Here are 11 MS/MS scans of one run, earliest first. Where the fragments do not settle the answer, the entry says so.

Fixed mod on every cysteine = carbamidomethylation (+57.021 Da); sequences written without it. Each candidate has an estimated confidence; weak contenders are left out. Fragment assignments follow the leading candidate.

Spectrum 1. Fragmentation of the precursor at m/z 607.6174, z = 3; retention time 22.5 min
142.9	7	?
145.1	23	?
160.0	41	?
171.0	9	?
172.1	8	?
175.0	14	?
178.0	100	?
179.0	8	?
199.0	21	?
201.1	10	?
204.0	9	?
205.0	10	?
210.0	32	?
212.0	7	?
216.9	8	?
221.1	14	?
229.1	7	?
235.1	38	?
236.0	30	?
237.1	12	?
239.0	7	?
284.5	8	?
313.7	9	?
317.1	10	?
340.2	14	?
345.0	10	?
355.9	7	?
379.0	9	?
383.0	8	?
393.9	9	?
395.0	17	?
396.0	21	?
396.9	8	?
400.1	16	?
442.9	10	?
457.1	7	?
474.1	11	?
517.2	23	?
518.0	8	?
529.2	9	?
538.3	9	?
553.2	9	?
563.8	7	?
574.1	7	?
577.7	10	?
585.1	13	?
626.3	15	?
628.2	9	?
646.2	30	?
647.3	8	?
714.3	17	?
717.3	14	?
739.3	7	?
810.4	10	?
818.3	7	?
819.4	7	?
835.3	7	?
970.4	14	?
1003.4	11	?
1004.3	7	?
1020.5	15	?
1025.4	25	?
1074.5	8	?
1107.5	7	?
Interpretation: unidentified

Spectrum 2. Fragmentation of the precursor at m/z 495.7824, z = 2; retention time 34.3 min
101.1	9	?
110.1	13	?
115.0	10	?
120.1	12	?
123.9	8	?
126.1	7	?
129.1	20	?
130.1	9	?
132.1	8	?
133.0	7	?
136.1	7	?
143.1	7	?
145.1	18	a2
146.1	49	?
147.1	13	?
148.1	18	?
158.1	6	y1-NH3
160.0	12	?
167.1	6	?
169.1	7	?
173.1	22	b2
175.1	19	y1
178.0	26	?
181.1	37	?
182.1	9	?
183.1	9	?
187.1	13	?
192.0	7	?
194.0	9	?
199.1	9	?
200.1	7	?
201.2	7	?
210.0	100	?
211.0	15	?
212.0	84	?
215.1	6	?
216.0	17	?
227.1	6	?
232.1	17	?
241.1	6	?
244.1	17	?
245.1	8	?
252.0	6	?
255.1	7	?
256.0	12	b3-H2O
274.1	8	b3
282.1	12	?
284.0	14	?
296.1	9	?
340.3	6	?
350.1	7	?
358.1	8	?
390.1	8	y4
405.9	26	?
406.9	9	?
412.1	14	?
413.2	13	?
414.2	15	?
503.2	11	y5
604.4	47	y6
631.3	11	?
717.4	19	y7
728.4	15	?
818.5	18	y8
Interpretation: TATLTISGAR
Reliability: very likely

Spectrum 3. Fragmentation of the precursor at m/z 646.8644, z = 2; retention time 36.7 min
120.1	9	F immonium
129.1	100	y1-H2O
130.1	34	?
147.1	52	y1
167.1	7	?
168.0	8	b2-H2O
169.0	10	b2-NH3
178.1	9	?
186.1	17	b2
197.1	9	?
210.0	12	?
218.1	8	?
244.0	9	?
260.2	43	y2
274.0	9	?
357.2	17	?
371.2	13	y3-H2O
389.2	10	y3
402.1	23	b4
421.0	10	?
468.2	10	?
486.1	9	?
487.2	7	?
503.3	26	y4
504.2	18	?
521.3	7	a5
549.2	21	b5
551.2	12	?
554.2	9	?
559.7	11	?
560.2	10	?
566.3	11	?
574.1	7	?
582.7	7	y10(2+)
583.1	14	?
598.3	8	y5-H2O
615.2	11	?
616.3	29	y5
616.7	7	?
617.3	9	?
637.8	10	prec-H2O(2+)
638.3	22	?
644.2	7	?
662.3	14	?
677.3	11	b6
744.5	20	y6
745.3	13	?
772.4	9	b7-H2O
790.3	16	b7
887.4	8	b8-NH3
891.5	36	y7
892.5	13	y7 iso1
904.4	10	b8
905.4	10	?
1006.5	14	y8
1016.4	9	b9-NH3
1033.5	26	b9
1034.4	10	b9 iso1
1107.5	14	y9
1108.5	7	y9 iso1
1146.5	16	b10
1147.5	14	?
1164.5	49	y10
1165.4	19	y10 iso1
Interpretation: KGTDFKLNELK
Reliability: near certain

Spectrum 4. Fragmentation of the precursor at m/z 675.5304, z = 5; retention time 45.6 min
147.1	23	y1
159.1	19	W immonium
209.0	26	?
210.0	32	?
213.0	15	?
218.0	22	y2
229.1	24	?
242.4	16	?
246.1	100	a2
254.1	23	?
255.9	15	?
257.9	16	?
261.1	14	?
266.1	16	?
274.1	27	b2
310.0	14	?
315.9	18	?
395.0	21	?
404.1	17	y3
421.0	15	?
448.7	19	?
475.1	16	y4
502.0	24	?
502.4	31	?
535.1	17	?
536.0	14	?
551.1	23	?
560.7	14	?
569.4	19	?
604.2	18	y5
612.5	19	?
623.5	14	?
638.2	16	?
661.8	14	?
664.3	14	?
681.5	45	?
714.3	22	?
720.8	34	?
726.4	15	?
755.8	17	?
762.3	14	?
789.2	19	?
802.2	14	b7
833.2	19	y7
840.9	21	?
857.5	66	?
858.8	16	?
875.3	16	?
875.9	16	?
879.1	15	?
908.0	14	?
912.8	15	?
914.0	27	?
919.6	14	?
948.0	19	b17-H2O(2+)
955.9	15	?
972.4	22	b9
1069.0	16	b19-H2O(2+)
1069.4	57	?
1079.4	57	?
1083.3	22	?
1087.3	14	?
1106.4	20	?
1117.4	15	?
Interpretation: CLVEKGDVAFVKHQTVTQNTNGNNDEAWAK
Reliability: very likely

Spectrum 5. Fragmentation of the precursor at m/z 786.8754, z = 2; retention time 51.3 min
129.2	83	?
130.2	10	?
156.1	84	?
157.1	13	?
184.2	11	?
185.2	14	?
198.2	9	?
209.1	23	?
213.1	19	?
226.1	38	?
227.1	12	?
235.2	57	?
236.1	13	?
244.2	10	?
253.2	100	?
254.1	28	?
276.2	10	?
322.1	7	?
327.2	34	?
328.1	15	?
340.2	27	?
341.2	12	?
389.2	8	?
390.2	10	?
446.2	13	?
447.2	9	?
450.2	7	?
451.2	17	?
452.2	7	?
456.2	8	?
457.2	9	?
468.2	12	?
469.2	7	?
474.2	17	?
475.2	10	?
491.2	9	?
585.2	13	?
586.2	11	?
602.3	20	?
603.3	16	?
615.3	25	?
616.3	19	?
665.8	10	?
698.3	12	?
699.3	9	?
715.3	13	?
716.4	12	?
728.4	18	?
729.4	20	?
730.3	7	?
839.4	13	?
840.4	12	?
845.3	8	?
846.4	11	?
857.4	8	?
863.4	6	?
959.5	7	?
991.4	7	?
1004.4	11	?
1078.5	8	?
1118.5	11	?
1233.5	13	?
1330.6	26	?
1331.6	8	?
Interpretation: not identified

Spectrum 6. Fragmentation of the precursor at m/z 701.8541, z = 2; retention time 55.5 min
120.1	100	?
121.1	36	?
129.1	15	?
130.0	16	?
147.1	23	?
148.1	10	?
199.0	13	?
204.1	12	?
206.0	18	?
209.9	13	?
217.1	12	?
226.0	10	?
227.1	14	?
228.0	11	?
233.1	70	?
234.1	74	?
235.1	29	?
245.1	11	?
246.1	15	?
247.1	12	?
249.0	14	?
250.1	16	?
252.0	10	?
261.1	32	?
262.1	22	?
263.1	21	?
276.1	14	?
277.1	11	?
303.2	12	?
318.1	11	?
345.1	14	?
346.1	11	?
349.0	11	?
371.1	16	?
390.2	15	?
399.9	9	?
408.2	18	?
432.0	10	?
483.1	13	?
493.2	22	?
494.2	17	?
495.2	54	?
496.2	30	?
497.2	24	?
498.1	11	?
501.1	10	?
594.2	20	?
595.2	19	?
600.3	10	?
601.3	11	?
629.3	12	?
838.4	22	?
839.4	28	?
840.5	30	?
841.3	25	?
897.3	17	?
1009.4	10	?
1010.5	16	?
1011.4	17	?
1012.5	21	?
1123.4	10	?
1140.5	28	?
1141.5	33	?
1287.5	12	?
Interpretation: unassigned

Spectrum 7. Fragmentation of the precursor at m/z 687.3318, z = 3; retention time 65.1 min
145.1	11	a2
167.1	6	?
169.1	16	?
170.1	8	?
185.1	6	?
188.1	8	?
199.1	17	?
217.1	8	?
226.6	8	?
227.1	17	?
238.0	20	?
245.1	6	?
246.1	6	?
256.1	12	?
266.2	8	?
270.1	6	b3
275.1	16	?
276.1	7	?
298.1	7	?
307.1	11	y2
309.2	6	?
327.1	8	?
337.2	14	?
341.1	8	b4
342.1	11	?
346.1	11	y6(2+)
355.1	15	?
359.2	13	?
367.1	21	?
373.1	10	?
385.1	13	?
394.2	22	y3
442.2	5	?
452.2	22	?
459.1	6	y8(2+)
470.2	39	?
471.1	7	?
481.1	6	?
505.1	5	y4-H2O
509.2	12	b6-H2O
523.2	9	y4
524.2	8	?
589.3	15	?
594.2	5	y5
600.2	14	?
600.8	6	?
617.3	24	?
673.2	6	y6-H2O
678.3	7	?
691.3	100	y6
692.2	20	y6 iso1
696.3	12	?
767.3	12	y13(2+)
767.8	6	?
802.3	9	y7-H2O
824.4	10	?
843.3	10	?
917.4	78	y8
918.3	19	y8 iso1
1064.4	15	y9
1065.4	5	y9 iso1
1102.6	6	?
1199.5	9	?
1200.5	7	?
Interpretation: TAPASVPPFQFPEPAESCK
Reliability: near certain

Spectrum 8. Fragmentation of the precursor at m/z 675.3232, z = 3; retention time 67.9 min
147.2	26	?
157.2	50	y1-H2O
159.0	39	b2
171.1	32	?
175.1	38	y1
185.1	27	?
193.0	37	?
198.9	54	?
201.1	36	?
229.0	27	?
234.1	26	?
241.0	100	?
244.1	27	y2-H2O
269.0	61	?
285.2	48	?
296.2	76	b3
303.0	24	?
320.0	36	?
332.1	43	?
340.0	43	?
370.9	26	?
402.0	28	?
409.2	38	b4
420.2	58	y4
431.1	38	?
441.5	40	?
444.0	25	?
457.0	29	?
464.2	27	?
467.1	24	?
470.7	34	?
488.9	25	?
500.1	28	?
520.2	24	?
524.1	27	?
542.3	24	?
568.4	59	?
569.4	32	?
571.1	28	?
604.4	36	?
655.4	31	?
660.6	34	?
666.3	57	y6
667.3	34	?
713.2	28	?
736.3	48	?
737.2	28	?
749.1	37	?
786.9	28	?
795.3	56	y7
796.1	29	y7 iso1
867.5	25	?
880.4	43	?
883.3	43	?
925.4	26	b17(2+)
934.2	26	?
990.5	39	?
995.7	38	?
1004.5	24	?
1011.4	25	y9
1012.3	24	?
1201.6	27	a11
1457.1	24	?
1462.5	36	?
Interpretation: SAHIPCFSLSEEVFTGSR
Reliability: very likely

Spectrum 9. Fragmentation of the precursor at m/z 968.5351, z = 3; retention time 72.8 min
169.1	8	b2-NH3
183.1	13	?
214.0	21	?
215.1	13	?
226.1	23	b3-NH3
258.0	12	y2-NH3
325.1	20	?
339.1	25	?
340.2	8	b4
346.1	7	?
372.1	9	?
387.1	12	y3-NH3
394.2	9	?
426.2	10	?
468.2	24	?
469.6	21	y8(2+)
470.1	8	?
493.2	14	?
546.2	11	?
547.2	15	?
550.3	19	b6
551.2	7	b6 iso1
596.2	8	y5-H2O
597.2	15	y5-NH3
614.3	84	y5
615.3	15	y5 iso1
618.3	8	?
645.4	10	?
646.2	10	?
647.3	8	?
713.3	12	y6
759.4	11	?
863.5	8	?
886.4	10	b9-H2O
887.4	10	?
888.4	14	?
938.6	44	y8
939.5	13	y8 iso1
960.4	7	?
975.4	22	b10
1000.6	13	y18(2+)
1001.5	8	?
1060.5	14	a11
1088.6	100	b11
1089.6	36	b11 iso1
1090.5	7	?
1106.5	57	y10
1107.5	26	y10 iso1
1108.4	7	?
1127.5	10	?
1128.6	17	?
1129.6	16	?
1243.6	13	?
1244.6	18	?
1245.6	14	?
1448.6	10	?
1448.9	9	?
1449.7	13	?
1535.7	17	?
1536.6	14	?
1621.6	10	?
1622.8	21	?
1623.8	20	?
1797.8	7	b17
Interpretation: KGGPPLPQEAIPLQEELPAPQVPIEQK
Reliability: very likely

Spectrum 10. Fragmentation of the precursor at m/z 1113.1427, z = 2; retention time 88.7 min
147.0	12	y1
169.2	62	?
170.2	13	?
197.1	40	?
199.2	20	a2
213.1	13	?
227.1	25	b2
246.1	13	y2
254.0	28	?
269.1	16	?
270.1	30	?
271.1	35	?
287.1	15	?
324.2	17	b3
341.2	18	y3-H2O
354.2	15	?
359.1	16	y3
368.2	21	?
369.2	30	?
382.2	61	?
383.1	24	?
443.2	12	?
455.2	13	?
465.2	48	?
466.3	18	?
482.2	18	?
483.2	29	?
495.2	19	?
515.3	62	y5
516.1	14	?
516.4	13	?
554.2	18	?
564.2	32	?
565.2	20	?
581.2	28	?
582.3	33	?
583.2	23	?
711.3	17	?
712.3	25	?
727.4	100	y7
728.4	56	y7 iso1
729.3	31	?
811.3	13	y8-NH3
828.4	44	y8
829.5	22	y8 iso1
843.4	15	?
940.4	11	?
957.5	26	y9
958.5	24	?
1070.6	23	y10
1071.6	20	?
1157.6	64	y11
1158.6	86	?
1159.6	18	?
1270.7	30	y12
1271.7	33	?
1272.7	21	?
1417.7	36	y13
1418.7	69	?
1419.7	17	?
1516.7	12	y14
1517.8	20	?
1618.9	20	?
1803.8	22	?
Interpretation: LLPVGQTVFISIETPDGVLVK
Reliability: near certain

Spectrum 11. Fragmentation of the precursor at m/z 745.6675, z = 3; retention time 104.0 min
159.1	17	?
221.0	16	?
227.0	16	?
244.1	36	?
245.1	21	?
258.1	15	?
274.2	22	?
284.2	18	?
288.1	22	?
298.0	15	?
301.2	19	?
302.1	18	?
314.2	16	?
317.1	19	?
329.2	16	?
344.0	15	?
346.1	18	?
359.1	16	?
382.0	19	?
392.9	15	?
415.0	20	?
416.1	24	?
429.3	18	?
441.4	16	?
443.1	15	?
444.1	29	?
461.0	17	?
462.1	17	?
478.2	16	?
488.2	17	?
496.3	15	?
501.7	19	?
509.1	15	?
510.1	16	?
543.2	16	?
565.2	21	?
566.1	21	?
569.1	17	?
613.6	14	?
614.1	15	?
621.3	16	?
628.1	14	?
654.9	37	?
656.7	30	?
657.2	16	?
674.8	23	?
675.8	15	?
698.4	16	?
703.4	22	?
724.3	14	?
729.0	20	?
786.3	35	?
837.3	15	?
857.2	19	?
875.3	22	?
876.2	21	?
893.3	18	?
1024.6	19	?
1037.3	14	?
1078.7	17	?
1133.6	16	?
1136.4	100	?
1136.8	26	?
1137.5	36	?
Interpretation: none found

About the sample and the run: Protease for the digest: trypsin. The spectra were recorded with HCD fragmentation. Fragment tolerance: 0.5 m/z.